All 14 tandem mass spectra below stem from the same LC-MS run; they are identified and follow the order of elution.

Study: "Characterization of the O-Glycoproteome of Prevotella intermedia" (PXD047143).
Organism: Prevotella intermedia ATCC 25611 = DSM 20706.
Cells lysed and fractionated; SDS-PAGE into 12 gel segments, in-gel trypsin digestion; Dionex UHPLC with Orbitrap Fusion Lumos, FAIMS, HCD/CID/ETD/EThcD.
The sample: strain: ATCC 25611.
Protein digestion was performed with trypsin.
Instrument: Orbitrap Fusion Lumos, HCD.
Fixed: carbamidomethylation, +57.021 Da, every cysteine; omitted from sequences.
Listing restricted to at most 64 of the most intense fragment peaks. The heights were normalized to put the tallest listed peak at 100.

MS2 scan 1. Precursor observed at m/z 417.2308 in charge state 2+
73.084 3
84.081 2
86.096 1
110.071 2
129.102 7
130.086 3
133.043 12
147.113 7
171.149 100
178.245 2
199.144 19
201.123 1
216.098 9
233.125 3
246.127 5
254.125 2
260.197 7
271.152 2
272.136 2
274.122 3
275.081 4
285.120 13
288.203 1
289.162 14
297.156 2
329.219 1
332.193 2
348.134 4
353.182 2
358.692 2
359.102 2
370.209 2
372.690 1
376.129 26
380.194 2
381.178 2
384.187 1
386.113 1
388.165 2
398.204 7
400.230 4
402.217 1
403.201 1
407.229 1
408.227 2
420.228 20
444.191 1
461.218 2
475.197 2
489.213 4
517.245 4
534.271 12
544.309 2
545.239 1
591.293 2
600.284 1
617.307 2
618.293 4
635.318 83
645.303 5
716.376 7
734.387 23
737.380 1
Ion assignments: 84.081 [imm. K-NH3], 86.096 [imm. L/I], 129.102 [y1-H2O], 130.086 [y1-NH3], 133.043 [imm. C(cam)], 147.113 [y1], 171.149 [a2], 199.144 [b2], 201.123 [VT internal], 216.098 [TN internal], 246.127 [CL-CO internal], 260.197 [y2], 274.122 [CL internal], 275.081 [NC internal], 358.692 [y6-H2O++], 376.129 [TNC internal], 388.165 [NCL internal], 402.217 [y3-H2O], 403.201 [y3-NH3], 408.227 [p-H2O++], 420.228 [y3], 475.197 [VTNC internal], 489.213 [TNCL internal], 517.245 [y4-NH3], 534.271 [y4], 617.307 [y5-H2O], 618.293 [y5-NH3], 635.318 [y5], 716.376 [y6-H2O], 734.387 [y6]
Putative peptide: VVTNCLK, probability 99%
Mods: only the fixed ones
Matched intensity: 80%
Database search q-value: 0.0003

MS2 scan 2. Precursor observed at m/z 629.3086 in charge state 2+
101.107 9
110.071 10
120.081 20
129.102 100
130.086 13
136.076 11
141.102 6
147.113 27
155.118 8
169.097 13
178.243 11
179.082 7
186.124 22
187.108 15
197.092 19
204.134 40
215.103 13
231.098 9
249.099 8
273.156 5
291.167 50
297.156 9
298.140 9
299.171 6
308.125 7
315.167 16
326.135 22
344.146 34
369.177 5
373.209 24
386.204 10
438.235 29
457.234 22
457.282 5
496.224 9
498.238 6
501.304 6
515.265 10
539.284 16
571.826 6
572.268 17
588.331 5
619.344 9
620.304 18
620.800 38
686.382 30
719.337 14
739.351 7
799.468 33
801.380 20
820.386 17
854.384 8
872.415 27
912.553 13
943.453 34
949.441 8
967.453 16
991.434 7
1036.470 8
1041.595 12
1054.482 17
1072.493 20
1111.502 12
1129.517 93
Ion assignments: 101.107 [a1], 120.081 [imm. F], 129.102 [y1-H2O], 130.086 [y1-NH3], 147.113 [y1], 169.097 [b2-NH3], 186.124 [b2], 187.108 [y2-NH3], 204.134 [y2], 273.156 [y3-H2O], 291.167 [y3], 297.156 [b3-H2O], 298.140 [b3-NH3], 315.167 [b3], 369.177 [b4-NH3], 386.204 [b4], 438.235 [y4], 539.284 [y5], 572.268 [b6], 620.304 [p-H2O++], 620.800 [p-NH3++], 719.337 [b7], 801.380 [y7], 820.386 [b8], 872.415 [y8], 943.453 [y9], 949.441 [b9-H2O], 967.453 [b9], 1036.470 [b10-H2O], 1054.482 [b10], 1072.493 [y10], 1111.502 [b11], 1129.517 [y11]
Putative peptide: KGEAADFTFSGK, probability 99%
Mods: none
Matched intensity: 67%
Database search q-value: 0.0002

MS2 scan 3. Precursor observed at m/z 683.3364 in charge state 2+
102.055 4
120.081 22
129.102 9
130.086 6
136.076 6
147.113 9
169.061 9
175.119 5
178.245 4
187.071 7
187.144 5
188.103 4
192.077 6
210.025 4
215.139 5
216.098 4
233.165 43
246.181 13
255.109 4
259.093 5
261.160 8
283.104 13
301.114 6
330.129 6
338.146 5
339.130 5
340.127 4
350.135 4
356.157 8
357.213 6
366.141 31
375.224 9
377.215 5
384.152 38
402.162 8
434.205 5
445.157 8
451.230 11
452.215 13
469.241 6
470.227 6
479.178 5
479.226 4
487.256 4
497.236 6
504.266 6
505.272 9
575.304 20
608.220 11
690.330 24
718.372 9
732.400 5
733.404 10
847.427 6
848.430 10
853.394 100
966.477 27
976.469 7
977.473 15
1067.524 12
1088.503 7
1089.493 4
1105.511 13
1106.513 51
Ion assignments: 102.055 [imm. E], 120.081 [imm. F], 175.119 [y1], 233.165 [a2], 261.160 [b2], 377.215 [y3], 505.272 [y4], 732.400 [y6], 847.427 [y7], 976.469 [y8], 1105.511 [y9]
Putative peptide: FIEEDNIQTTR, probability 99%
Mods: none
Matched intensity: 17%
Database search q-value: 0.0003
Looks chimeric with: EGNTIYDAEEVK, charge 2, m/z 684.32; its peaks: 147.113 [y1], 187.071 [b2], 246.181 [y2], 301.114 [b3], 375.224 [y3], 402.162 [b4], 504.266 [y4], 575.304 [y5], 690.330 [y6], 853.394 [y7], 966.477 [y8], 1067.524 [y9]

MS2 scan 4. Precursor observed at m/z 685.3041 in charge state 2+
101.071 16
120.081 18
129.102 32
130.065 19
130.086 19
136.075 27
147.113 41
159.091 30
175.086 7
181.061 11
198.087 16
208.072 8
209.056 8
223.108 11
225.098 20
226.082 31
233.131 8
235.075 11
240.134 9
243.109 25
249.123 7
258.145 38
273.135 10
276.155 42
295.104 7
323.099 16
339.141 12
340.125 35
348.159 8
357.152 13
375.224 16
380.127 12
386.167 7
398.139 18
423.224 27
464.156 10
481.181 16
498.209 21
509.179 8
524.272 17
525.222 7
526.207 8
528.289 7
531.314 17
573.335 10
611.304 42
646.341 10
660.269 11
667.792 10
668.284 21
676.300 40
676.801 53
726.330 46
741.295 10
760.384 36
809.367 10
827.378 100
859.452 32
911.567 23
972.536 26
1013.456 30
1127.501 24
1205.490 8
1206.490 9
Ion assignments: 101.071 [a1], 120.081 [imm. F], 129.102 [y1-H2O], 130.086 [y1-NH3], 147.113 [y1], 159.091 [imm. W], 225.098 [b2-H2O], 226.082 [b2-NH3], 243.109 [b2], 249.123 [TF internal], 258.145 [y2-H2O], 276.155 [y2], 339.141 [b3-H2O], 340.125 [b3-NH3], 357.152 [b3], 423.224 [y3], 524.272 [y4], 525.222 [b4-H2O], 526.207 [b4-NH3], 611.304 [y5], 676.300 [p-H2O++], 676.801 [p-H2O++ iso1], 726.330 [y6], 741.295 [b6-H2O], 809.367 [y7-H2O], 827.378 [y7], 1013.456 [y8], 1127.501 [y9], 1205.490 [b10-H2O], 1206.490 [b10-H2O iso1]
Putative peptide: QNNWTDSTFEK, probability 99%
Mods: none
Matched intensity: 63%
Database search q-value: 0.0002

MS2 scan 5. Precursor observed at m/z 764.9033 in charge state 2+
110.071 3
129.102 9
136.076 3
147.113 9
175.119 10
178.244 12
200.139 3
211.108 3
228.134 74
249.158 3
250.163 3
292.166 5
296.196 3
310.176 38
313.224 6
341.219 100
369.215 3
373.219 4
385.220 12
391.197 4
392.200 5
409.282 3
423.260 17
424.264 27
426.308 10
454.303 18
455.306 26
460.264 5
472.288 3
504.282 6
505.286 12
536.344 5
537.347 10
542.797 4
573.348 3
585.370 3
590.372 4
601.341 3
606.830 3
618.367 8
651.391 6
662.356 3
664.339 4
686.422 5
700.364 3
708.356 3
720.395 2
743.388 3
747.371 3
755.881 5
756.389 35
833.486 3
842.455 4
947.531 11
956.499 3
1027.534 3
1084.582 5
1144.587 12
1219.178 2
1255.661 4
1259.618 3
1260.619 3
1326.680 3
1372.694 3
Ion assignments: 175.119 [y1], 385.220 [b3], 743.388 [b6], 756.389 [p-NH3++], 842.455 [b7], 956.499 [b8], 1027.534 [b9], 1144.587 [y10], 1259.618 [y11], 1260.619 [y11 iso1], 1372.694 [y12]
Putative peptide: RLDMNLVNAQQAR, probability 90%
Mods: none
Matched intensity: 15%
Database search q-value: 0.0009

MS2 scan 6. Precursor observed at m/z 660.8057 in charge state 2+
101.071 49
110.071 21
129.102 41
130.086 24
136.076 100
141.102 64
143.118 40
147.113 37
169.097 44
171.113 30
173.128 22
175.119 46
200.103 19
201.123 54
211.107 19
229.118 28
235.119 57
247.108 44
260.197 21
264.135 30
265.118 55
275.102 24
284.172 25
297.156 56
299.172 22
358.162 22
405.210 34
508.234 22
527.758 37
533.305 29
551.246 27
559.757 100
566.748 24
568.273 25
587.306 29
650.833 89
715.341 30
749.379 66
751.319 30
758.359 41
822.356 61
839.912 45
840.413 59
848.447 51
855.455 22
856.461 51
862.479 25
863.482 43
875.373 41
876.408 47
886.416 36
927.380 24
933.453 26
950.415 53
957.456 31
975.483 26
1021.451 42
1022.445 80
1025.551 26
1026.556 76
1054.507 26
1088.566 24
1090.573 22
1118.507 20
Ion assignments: 101.071 [imm. Q], 129.102 [y1-H2O], 130.086 [y1-NH3], 136.076 [imm. Y], 143.118 [a2], 147.113 [y1], 171.113 [b2], 299.172 [b3], 405.210 [y4], 551.246 [y5-NH3], 566.748 [y9-H2O++], 568.273 [y5], 715.341 [y6], 875.373 [y7], 1022.445 [y8]
Putative peptide: VAQFCFYGSNK, probability 99%
Mods: only the fixed ones
Matched intensity: 24%
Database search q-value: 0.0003

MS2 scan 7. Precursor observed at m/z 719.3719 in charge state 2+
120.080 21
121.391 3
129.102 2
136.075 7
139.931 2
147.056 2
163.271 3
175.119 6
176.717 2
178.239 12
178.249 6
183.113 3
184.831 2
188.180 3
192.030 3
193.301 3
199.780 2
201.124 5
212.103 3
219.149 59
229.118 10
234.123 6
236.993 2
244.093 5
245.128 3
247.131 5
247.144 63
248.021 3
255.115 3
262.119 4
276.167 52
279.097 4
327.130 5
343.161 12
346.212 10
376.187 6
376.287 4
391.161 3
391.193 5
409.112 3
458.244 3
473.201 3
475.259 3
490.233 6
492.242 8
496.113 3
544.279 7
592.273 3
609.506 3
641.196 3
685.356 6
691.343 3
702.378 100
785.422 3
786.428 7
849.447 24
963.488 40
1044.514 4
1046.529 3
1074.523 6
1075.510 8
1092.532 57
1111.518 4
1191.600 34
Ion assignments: 120.080 [imm. F], 175.119 [y1], 201.124 [VE-CO internal], 219.149 [a2], 229.118 [VE internal], 234.123 [NF-CO internal], 244.093 [EN internal], 245.128 [FP internal], 247.144 [b2], 262.119 [NF internal], 276.167 [y2], 343.161 [VEN internal], 346.212 [b3], 376.187 [FVE internal], 391.161 [ENF internal], 391.193 [y3], 475.259 [b4], 490.233 [FVEN internal], 492.242 [y4], 685.356 [y6-NH3], 702.378 [y6], 849.447 [y7], 963.488 [y8], 1074.523 [y9-H2O], 1075.510 [y9-NH3], 1092.532 [y9], 1191.600 [y10]
Putative peptide: VFVENFPITDTR, probability 99%
Mods: none
Matched intensity: 81%
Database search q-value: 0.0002

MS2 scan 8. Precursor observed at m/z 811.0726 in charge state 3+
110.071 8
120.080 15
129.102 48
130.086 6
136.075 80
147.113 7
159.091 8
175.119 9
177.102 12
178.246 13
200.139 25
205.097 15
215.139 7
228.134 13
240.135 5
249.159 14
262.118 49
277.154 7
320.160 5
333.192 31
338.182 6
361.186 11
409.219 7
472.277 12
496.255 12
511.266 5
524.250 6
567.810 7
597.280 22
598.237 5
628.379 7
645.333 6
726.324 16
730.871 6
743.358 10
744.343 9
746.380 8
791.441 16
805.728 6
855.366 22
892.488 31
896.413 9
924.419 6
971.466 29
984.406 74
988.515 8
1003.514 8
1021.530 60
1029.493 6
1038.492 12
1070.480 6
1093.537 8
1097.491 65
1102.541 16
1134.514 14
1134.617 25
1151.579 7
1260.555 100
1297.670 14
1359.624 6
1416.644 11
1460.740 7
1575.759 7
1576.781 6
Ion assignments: 129.102 [y1-H2O], 130.086 [y1-NH3], 136.075 [imm. Y], 147.113 [y1], 200.139 [a2], 228.134 [b2], 249.159 [YI-CO internal], 277.154 [YI internal], 472.277 [y4], 511.266 [y8++], 567.810 [y9++], 597.280 [b5-NH3], 628.379 [y5], 726.324 [b6-NH3], 730.871 [y11++], 743.358 [b6], 791.441 [y6], 892.488 [y7], 971.466 [b8], 1003.514 [y8-H2O], 1021.530 [y8], 1029.493 [y16-H2O++], 1038.492 [y16++], 1093.537 [y17-H2O++], 1102.541 [y17++], 1134.617 [y9], 1297.670 [y10], 1460.740 [y11], 1575.759 [y12]
Putative peptide: NLKEEEIDYYIETYRPLDK, probability 99%
Mods: none
Matched intensity: 47%
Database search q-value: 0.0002

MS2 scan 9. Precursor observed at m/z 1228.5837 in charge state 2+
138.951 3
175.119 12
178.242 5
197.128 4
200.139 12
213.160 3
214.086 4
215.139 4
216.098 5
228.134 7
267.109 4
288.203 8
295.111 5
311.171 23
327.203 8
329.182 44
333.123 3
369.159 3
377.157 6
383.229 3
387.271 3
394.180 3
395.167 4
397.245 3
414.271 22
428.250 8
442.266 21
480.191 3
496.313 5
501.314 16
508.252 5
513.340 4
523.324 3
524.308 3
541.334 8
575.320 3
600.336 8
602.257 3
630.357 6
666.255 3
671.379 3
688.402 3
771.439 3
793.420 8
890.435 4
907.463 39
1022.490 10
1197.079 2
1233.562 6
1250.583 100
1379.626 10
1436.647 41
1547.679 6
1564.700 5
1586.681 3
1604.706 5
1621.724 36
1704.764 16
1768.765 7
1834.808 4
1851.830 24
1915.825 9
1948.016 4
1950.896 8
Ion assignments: 175.119 [y1], 197.128 [b2-H2O], 200.139 [NI-CO internal], 213.160 [IV internal], 215.139 [b2], 216.098 [TN internal], 228.134 [NI internal], 288.203 [y2], 295.111 [FM[Oxidation] internal], 311.171 [b3-H2O], 327.203 [NIV internal], 329.182 [b3], 333.123 [M[Oxidation]GQ internal], 387.271 [y3], 394.180 [VFM[Oxidation] internal], 414.271 [a4], 428.250 [TNIV internal], 442.266 [b4], 480.191 [FM[Oxidation]GQ internal], 501.314 [y4], 513.340 [a5], 523.324 [b5-H2O], 524.308 [b5-NH3], 541.334 [b5], 630.357 [y5], 671.379 [b6-NH3], 688.402 [b6], 771.439 [b7-CH4SO], 793.420 [y6], 890.435 [y7-NH3], 907.463 [y7], 1022.490 [y8], 1233.562 [y10-NH3], 1250.583 [y10], 1379.626 [y11], 1436.647 [y12], 1547.679 [y13-NH3], 1564.700 [y13], 1604.706 [y14-NH3], 1621.724 [y14], 1704.764 [y15-CH4SO], 1768.765 [y15], 1851.830 [y16-CH4SO], 1915.825 [y16], 1950.896 [y17-CH4SO]
Putative peptide: LTNIVFM[Oxidation]GQGEPMDNYENVLR, probability 99%
Mods: oxidation on M7
Matched intensity: 89%
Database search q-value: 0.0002

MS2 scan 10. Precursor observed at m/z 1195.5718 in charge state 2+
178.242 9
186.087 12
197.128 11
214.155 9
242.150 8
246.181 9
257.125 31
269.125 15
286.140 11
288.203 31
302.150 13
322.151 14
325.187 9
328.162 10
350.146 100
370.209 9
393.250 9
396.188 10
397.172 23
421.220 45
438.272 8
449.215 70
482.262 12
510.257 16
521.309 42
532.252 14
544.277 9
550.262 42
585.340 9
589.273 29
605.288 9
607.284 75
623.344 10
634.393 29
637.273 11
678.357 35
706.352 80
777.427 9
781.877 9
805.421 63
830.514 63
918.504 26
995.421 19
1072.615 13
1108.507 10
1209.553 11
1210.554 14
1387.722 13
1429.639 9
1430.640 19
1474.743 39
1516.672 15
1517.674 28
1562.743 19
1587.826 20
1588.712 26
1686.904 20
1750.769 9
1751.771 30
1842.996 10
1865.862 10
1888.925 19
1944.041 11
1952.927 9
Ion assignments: 214.155 [a2], 242.150 [b2], 396.188 [b4-H2O], 397.172 [b4-NH3], 510.257 [b5-NH3], 623.344 [b6-NH3], 637.273 [y6], 995.421 [y10], 1108.507 [y11], 1209.553 [y12], 1210.554 [y12 iso1], 1429.639 [y14], 1516.672 [y15], 1750.769 [y17]
Putative peptide: QIGDLLYASGYTLGTAESCTGGR, probability 90%
Mods: only the fixed ones
Matched intensity: 12%
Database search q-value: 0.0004

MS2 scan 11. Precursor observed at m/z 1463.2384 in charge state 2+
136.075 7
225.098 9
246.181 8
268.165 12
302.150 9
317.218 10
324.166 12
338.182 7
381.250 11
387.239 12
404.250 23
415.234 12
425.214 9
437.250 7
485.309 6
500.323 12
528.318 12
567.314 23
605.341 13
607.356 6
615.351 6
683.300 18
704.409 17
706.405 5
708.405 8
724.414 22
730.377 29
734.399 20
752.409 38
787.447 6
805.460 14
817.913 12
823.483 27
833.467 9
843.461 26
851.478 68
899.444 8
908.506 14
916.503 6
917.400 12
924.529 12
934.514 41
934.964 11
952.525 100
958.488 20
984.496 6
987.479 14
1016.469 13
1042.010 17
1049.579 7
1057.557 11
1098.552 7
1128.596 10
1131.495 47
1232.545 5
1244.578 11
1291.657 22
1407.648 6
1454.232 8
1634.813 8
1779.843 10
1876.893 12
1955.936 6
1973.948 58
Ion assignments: 136.075 [imm. Y], 225.098 [SH internal], 246.181 [y2], 268.165 [PGI internal], 302.150 [b3], 317.218 [y3], 324.166 [SHV internal], 338.182 [ISH internal], 381.250 [PGII internal], 387.239 [a4], 404.250 [y4], 415.234 [b4], 425.214 [SHVT internal], 437.250 [ISHV internal], 500.323 [a5], 528.318 [b5], 567.314 [y5], 605.341 [PGIISH internal], 615.351 [b6], 724.414 [a7], 730.377 [y6], 734.399 [b7-H2O], 752.409 [b7], 817.913 [b17++], 823.483 [a8], 833.467 [b8-H2O], 843.461 [y7], 851.478 [b8], 899.444 [b18++], 924.529 [a9], 934.514 [b9-H2O], 934.964 [b19++], 952.525 [b9], 958.488 [y8], 984.496 [b20++], 987.479 [y19++], 1042.010 [b21++], 1049.579 [b10], 1057.557 [y9], 1098.552 [b22++], 1128.596 [y10], 1291.657 [y11], 1454.232 [p-H2O++], 1634.813 [b17], 1779.843 [y17], 1876.893 [y18], 1955.936 [y19-H2O], 1973.948 [y19]
Putative peptide: FPGIISHVTPPGGGTTDYAVDIYYSAVK, probability 99%
Mods: none
Matched intensity: 82%
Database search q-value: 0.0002

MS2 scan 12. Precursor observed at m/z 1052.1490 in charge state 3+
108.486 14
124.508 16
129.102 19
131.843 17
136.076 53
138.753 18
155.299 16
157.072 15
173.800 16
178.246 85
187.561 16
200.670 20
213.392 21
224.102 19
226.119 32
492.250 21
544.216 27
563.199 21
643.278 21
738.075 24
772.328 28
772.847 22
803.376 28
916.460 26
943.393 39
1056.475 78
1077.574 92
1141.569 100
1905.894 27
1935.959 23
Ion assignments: 129.102 [y1-H2O], 136.076 [imm. Y], 226.119 [PQ internal], 492.250 [y4-NH3], 544.216 [b4], 643.278 [b5], 772.328 [b6], 803.376 [y6], 916.460 [y7], 943.393 [b8], 1056.475 [b9], 1077.574 [y9-CH4SO], 1141.569 [y9]
Putative peptide: EYHNVENGIATCLYEGYPQLFM[Oxidation]QFSK, probability 90%
Mods: oxidation on M22
Matched intensity: 59%
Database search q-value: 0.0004

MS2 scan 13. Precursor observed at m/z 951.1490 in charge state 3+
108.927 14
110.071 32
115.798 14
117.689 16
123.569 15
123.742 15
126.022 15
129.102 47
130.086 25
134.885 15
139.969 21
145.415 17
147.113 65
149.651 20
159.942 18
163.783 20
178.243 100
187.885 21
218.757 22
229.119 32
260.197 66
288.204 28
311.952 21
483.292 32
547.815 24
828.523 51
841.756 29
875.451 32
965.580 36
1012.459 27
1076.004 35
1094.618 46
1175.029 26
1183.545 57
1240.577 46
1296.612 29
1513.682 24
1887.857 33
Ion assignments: 110.071 [imm. H], 129.102 [y1-H2O], 130.086 [y1-NH3], 147.113 [y1], 229.119 [b2], 260.197 [y2], 483.292 [y8++], 547.815 [y9++], 828.523 [y7], 965.580 [y8], 1012.459 [b17++], 1094.618 [y9], 1175.029 [b20-NH3++], 1183.545 [b20++], 1296.612 [b22++], 1513.682 [b13]
Putative peptide: IDTPQHSYQSLNEMLEHVENLLIK, probability 90%
Mods: none
Matched intensity: 52%
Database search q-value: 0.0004

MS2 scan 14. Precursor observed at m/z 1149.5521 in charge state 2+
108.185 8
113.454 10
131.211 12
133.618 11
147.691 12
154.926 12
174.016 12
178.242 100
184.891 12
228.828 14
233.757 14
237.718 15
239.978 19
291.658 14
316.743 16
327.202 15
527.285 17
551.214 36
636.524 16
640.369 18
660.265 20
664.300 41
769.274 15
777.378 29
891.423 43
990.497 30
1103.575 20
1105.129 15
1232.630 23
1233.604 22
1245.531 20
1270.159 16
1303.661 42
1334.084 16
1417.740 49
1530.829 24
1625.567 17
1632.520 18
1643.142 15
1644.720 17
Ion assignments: 327.202 [IVN internal], 551.214 [y4], 664.300 [y5], 769.274 [b7], 777.378 [y6], 891.423 [y7], 990.497 [y8], 1103.575 [y9], 1232.630 [y10], 1303.661 [y11]
Putative peptide: ESATGCYIIAEIVNILCDEK, probability 90%
Mods: only the fixed ones
Matched intensity: 34%
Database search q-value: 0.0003